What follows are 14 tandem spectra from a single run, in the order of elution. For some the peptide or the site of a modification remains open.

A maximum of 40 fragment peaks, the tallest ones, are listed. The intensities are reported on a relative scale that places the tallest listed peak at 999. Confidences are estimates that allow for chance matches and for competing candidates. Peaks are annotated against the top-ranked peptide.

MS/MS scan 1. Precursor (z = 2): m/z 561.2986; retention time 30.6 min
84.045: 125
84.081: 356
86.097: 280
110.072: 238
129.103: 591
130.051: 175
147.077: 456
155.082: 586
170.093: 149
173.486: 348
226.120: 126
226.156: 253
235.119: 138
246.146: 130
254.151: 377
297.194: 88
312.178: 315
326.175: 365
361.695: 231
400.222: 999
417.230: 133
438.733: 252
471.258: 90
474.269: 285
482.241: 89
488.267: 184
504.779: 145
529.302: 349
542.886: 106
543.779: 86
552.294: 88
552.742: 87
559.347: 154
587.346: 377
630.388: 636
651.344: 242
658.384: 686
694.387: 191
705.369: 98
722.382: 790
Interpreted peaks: y1 +Q at 147.077, y2 +V at 246.146, y4 +PG at 400.222, y5 +A at 471.258, y7 +PH at 705.369, b3 +RM(+15.99)L at 417.230, b5 +PH at 651.344, b5++ at 326.175, b6 +A at 722.382, b6++ at 361.695, b8++ +PG at 438.733, b9++ +V at 488.267, y1-NH3 at 130.051, b5-CH4SO at 587.346, b6-CH4SO at 658.384, a6 at 694.387, parent-CH4SO++ at 529.302, parent-H2O++ at 552.294, internal-PG at 155.082, internal-APG at 226.120, internal-PH at 235.119, internal-PGV at 254.151, Q-NH3 immonium at 84.045, L/I immonium at 86.097, H immonium at 110.072
Suggested sequence: RM(+15.99)LPHAPGVQ
Match confidence: 99%
Share of listed intensity explained: 68%
Neutral mass: 1120.583 Da

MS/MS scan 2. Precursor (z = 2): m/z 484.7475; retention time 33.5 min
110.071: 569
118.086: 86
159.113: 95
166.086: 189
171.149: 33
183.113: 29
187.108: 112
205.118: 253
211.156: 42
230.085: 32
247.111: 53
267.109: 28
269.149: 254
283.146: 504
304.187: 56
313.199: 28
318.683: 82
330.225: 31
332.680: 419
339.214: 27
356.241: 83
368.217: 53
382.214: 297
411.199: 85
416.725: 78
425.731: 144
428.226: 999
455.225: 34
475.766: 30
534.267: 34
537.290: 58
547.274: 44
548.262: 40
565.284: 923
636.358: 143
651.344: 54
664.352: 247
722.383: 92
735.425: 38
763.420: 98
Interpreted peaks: y1 +V at 118.086, y4 +HEA at 455.225, y6 +PV at 651.344, y7 +A at 722.383, b2 +VM(+15.99) at 247.111, b2-CH4SO at 183.113, H immonium at 110.071
Suggested sequence: VM(+15.99)APVHEAV
Match confidence: 90%
Share of listed intensity explained: 14%
Source protein: THO complex subunit 2 (THOC2, Q8NI27)
Position in protein: 856-864
Neutral mass: 967.480 Da
Likely co-fragmented peptide: RVGDHVVSV [z=2] - y2 at 205.118, y3 at 304.187, b3 at 313.199, b4 at 428.226, b5 at 565.284, b6 at 664.352, b7 at 763.420

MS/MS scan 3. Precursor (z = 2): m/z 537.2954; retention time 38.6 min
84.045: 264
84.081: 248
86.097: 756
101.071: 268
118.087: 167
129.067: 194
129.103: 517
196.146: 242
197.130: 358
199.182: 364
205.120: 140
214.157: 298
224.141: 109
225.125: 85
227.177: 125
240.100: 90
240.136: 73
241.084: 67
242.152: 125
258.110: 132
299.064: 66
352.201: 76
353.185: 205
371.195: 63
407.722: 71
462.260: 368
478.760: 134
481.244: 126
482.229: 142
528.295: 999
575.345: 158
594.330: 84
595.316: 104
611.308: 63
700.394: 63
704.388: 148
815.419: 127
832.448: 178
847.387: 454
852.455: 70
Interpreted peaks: y1 +V at 118.087, y2 +S at 205.120, y4 +KE at 462.260, y5 +I at 575.345, y6 +E at 704.388, y7 +Q at 832.448, b2 +QI at 242.152, b8++ at 478.760, y7-NH3 at 815.419, y7-H2O++ at 407.722, b2-H2O at 224.141, b2-NH3 at 225.125, b3-H2O at 352.201, b3-NH3 at 353.185, b4-H2O at 481.244, b4-NH3 at 482.229, b5-H2O at 594.330, b5-NH3 at 595.316, b7-NH3 at 852.455, a1 at 101.071, a2 at 214.157, parent-H2O++ at 528.295, internal-QE-H2O at 240.100, internal-QE at 258.110, internal-IQE at 371.195, E-H2O immonium at 84.045, K-NH3 immonium at 84.081, L/I immonium at 86.097
Suggested sequence: QIQEIKESV
Match confidence: 99%
Share of listed intensity explained: 69%
Source protein: 26S proteasome regulatory subunit 4 (PSMC1, P62191)
Position in protein: 193-201
Neutral mass: 1072.576 Da

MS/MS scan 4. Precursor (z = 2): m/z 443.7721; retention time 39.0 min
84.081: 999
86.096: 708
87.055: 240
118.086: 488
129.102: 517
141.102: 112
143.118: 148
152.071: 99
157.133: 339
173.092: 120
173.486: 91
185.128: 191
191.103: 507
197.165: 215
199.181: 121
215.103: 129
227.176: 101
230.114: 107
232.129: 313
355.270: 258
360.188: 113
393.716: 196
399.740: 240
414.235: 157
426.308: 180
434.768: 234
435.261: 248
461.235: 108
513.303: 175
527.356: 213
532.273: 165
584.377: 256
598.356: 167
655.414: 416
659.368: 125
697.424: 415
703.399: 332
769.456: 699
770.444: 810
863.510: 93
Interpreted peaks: y1 +V at 118.086, y2 +N at 232.129, y4 +GA at 360.188, y5 +T at 461.235, y6 +A at 532.273, b3 +KIL at 355.270, b4 +A at 426.308, b5 +T at 527.356, b6 +G at 584.377, b7 +A at 655.414, b8 +N at 769.456, y2-NH3 at 215.103, parent-H2O++ at 434.768, parent-NH3++ at 435.261, internal-LA-CO at 157.133, internal-AT at 173.092, internal-LA at 185.128, internal-IL-CO at 199.181, internal-IL at 227.176, internal-ATG at 230.114, K-NH3 immonium at 84.081, L/I immonium at 86.096, N immonium at 87.055
Suggested sequence: KILATGANV
Match confidence: 99%
Share of listed intensity explained: 61%
Source protein: T-complex protein 1 subunit alpha (TCP1, P17987)
Position in protein: 277-285
Neutral mass: 885.530 Da

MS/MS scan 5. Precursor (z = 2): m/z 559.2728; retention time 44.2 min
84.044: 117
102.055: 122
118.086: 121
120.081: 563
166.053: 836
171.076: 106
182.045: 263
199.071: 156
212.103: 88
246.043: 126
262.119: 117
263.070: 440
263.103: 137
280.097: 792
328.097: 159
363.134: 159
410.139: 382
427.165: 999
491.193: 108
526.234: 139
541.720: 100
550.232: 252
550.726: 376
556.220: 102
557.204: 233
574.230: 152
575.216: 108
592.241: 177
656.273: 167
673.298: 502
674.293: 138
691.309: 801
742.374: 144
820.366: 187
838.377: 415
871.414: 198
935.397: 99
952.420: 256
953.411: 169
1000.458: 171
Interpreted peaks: y1 +V at 118.086, b6 at 742.374, b7 +E at 871.414, b8 +E at 1000.458, E-H2O immonium at 84.044, E immonium at 102.055
Suggested sequence: RIIDEDEEV
Match confidence: 90%
Share of listed intensity explained: 8%
Source protein: Coiled-coil domain-containing protein 117 (CCDC117, Q8IWD4)
Position in protein: 155-163
Neutral mass: 1116.531 Da

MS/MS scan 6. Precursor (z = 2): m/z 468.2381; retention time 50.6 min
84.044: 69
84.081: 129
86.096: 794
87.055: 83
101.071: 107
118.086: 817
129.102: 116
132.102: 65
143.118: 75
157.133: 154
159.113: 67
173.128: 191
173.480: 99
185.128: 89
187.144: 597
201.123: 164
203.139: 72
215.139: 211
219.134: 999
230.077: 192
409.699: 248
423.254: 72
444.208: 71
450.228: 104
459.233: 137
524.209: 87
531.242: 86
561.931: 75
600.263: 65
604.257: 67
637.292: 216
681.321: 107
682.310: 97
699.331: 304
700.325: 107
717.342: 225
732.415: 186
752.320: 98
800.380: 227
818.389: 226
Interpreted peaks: y1 +V at 118.086, y2 +T at 219.134, b2 +TL at 215.139, b4 +ND at 444.208, b5 +S at 531.242, b7 +SV at 717.342, b8 +T at 818.389, y2-H2O at 201.123, b6-H2O at 600.263, b7-H2O at 699.331, b8-H2O at 800.380, a2 at 187.144, parent-H2O++ at 459.233, internal-ND at 230.077, L/I immonium at 86.096, N immonium at 87.055
Suggested sequence: TLNDSSVTV
Match confidence: 99%
Share of listed intensity explained: 66%
Source protein: Translation factor GUF1, mitochondrial (GUF1, Q8N442)
Position in protein: 380-388
Neutral mass: 934.462 Da

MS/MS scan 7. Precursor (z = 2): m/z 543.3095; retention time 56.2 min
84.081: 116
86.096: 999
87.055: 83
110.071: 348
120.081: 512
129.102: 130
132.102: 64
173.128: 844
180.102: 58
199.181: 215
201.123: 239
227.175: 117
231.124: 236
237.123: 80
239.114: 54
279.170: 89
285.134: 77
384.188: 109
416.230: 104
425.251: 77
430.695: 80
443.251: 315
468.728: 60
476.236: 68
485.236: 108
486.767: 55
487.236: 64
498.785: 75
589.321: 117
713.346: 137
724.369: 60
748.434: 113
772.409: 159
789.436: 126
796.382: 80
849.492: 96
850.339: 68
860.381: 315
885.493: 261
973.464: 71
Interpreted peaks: y2 +FA at 237.123, y6 at 748.434, y7 +H at 885.493, y7++ at 443.251, b2 +SL at 201.123, b7 at 849.492, b7++ at 425.251, b8++ +F at 498.785, a2 at 173.128, internal-IL-CO at 199.181, internal-IL at 227.175, L/I immonium at 86.096, H immonium at 110.071, F immonium at 120.081
Suggested sequence: SLHERILFA
Match confidence: 85%
Other candidates: SLLNNKHFL - 5%
Share of listed intensity explained: 61%
Source protein: Kinesin-like protein KIF1A (KIF1A, Q12756)
Position in protein: 419-427
Neutral mass: 1084.604 Da

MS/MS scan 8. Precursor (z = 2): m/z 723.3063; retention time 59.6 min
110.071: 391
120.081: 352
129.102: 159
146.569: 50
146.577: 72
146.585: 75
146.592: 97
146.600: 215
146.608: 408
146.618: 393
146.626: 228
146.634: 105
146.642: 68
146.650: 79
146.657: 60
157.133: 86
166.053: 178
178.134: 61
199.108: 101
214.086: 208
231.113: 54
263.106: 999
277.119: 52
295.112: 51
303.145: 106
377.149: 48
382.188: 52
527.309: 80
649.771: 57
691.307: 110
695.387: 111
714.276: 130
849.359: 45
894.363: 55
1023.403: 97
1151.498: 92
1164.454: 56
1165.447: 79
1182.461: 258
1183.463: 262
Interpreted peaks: y2 +HF at 303.145, y7 at 894.363, y8 +E at 1023.403, y9 +K at 1151.498, y10++ +M(+15.99) at 649.771, b2 +FM(+15.99) at 295.112, b2-CH4SO at 231.113, parent-CH4SO++ at 691.307, H immonium at 110.071, F immonium at 120.081
Suggested sequence: FM(+15.99)KEDFDVDHF
Match confidence: 99%
Share of listed intensity explained: 22%
Source protein: Conserved oligomeric Golgi complex subunit 2 (COG2, Q14746)
Position in protein: 22-32
Neutral mass: 1444.598 Da

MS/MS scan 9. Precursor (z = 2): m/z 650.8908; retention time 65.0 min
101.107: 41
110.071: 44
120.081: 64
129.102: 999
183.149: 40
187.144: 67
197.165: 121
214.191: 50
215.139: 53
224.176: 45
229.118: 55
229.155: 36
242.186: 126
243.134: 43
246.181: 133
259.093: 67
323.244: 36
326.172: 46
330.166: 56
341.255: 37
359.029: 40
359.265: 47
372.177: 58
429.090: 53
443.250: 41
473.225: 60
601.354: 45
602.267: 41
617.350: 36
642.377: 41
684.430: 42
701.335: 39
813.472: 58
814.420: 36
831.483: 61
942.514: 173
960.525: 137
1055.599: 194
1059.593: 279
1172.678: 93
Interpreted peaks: y2 +KV at 246.181, y3 +L at 359.265, y5 +EE at 617.350, y7 +TI at 831.483, y8 +E at 960.525, y9 +V at 1059.593, y10 +I at 1172.678, b2 +KI at 242.186, b3 +V at 341.255, b6 +ETI at 684.430, b7 +E at 813.472, b8 +E at 942.514, b9 +L at 1055.599, y2-NH3 at 229.155, b2-H2O at 224.176, b3-H2O at 323.244, a1 at 101.107, a2 at 214.191, parent-NH3++ at 642.377, internal-TI-CO at 187.144, internal-TI at 215.139, internal-VE at 229.118, internal-IE at 243.134, internal-EE at 259.093, internal-VET at 330.166, internal-IEE at 372.177, internal-IVET at 443.250, internal-ETIE at 473.225
Suggested sequence: KIVETIEELKV
Match confidence: 99%
Share of listed intensity explained: 58%
Source protein: Zinc finger MYM-type protein 3 (ZMYM3, Q14202)
Position in protein: 911-921
Neutral mass: 1299.767 Da

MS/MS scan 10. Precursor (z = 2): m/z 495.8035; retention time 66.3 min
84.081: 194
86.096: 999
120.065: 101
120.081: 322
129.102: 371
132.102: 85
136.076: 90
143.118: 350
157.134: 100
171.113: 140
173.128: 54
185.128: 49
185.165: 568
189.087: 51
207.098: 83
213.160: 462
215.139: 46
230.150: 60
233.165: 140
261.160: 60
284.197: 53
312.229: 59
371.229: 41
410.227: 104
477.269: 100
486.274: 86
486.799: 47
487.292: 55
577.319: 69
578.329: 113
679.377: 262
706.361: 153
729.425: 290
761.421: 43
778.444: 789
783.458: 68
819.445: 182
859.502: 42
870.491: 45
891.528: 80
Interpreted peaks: y1 +L at 132.102, y5 at 578.329, y6 +T at 679.377, y7 +V at 778.444, y8 +L at 891.528, b2 +VL at 213.160, b3 +V at 312.229, b8 at 859.502, y7-NH3 at 761.421, a2 at 185.165, parent-H2O++ at 486.799, parent-NH3++ at 487.292, internal-TK at 230.150, K-NH3 immonium at 84.081, L/I immonium at 86.096, F immonium at 120.081
Suggested sequence: VLVTKGFNL
Match confidence: 99%
Share of listed intensity explained: 60%
Source protein: Protein mono-ADP-ribosyltransferase PARP9 (PARP9, Q8IXQ6)
Position in protein: 378-386
Neutral mass: 989.592 Da
Likely co-fragmented peptide: GLLEKLEST [z=2] - y1 at 120.065, b2 at 171.113, y2 at 207.098, b3 at 284.197, y5 at 577.319, y6 at 706.361, b7 at 783.458, y7 at 819.445, b8 at 870.491

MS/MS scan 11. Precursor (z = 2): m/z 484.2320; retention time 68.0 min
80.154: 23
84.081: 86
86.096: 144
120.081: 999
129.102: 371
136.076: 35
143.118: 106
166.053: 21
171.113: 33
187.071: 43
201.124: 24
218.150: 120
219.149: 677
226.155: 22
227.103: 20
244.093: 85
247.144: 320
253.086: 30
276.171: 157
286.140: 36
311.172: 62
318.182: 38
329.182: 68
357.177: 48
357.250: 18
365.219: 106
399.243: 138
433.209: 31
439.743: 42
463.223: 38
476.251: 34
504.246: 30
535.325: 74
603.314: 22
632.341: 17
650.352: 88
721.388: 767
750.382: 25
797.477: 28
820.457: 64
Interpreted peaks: y1 +M(+15.99) at 166.053, y2 +S at 253.086, y4 +PL at 463.223, b2 +GL at 171.113, a2 at 143.118, L/I immonium at 86.096, Y immonium at 136.076
Suggested sequence: GLYGNPLSM(+15.99)
Match confidence: 75%
Neutral mass: 966.449 Da
Likely co-fragmented peptide: FVADGIFKA [z=2] - y2 at 218.150, b2 at 247.144, b3 at 318.182, y3 at 365.219, b4 at 433.209, y5 at 535.325, b6 at 603.314, y6 at 650.352, y7 at 721.388, b7 at 750.382, y8 at 820.457

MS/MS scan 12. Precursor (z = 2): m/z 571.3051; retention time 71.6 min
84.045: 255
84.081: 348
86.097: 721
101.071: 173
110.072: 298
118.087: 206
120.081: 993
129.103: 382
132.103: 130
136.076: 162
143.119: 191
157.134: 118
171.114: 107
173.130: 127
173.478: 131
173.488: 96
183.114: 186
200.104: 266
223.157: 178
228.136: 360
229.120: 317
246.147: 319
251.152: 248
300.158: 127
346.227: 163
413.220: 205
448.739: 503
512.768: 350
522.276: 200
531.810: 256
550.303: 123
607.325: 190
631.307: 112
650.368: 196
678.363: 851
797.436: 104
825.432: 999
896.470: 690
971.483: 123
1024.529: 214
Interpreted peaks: y1 +V at 118.087, y2 +Q at 246.147, b2 +HL at 251.152, b5 +LGE at 550.303, b6 +G at 607.325, b7 +A at 678.363, b8 +F at 825.432, b8++ at 413.220, b9 +A at 896.470, b9++ at 448.739, b10 +Q at 1024.529, b10++ at 512.768, y2-H2O at 228.136, y2-NH3 at 229.120, y3-NH3 at 300.158, b3-H2O at 346.227, a2 at 223.157, a7 at 650.368, a8 at 797.436, internal-LG-CO at 143.119, internal-LG at 171.114, internal-AQ at 200.104, E-H2O immonium at 84.045, L/I immonium at 86.097, Q immonium at 101.071, H immonium at 110.072, F immonium at 120.081
Suggested sequence: HLLGEGAFAQV
Match confidence: 99%
Share of listed intensity explained: 80%
Source protein: Mitotic checkpoint serine/threonine-protein kinase BUB1 (BUB1, O43683)
Position in protein: 791-801
Neutral mass: 1140.596 Da

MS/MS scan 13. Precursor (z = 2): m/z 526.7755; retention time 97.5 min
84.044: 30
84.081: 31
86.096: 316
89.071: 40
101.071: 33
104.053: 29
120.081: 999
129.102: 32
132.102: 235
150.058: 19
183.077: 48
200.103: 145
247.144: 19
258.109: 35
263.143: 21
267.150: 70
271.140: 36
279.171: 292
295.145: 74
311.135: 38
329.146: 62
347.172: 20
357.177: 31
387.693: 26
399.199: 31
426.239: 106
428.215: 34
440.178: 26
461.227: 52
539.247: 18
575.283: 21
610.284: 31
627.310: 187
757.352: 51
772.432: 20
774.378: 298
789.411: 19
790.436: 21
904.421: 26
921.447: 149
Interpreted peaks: y1 +L at 132.102, y2 +F at 279.171, y3 +F at 426.239, b2 +AQ at 200.103, b3 +A at 271.140, b4 +Q at 399.199, b6 +EV at 627.310, b7 +F at 774.378, b8 +F at 921.447, b2-NH3 at 183.077, b6-NH3 at 610.284, b7-NH3 at 757.352, b8-NH3 at 904.421, internal-VF at 247.144, internal-QE at 258.109, internal-FF-CO at 267.150, internal-FF at 295.145, internal-AQE-H2O at 311.135, internal-AQE at 329.146, internal-QEV at 357.177, internal-AQEV at 428.215, E-H2O immonium at 84.044, L/I immonium at 86.096, Q immonium at 101.071, F immonium at 120.081
Suggested sequence: AQAQEVFFL
Match confidence: 99%
Share of listed intensity explained: 90%
Source protein: Programmed cell death 6-interacting protein (PDCD6IP, Q8WUM4)
Position in protein: 193-201
Neutral mass: 1051.536 Da

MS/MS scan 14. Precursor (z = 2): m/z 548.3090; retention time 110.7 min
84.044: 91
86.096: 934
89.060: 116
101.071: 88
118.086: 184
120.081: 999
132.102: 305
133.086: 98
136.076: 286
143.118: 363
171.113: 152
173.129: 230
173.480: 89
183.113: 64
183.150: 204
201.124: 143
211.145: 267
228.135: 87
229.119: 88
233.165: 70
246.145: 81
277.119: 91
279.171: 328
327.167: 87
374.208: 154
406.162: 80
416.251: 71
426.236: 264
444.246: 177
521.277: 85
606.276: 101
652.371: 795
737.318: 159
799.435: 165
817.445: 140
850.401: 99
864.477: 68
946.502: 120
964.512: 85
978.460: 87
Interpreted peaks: y1 +I at 132.102, y2 +F at 279.171, y5 +PLY at 652.371, b2 +GL at 171.113, b5 +SSV at 444.246, b8 +PLY at 817.445, b9 +F at 964.512, b4-H2O at 327.167, b5-H2O at 426.236, b8-H2O at 799.435, b9-H2O at 946.502, a2 at 143.118, a5 at 416.251, internal-PL-CO at 183.150, internal-PL at 211.145, internal-PLY at 374.208, internal-PLYF at 521.277, L/I immonium at 86.096, F immonium at 120.081, Y immonium at 136.076
Suggested sequence: GLSSVPLYFI
Match confidence: 90%
Share of listed intensity explained: 74%
Source protein: Integrator complex subunit 9 (INTS9, Q9NV88)
Position in protein: 320-329
Neutral mass: 1094.603 Da
Likely co-fragmented peptide: SLFEEMLQV [z=2] - y1 at 118.086, b2 at 201.124, y2 at 246.145, b5 at 606.276, b6 at 737.318, b7 at 850.401, b8 at 978.460

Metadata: Sample origin: Homo sapiens. Sample details: run type: fraction series; strain: SK-N-MC expressing HLA-A*02:01; material: cells; health: Ewing sarcoma; treatment: interferon gamma; dose: 100 IU/mL; time: 24 h; extract: HLA class I peptides (bb7.2 immunoprecipitation); fraction: 3. No protease step here; the peptides were measured undigested. Acquisition details: instrument Orbitrap Fusion, fragmentation HCD.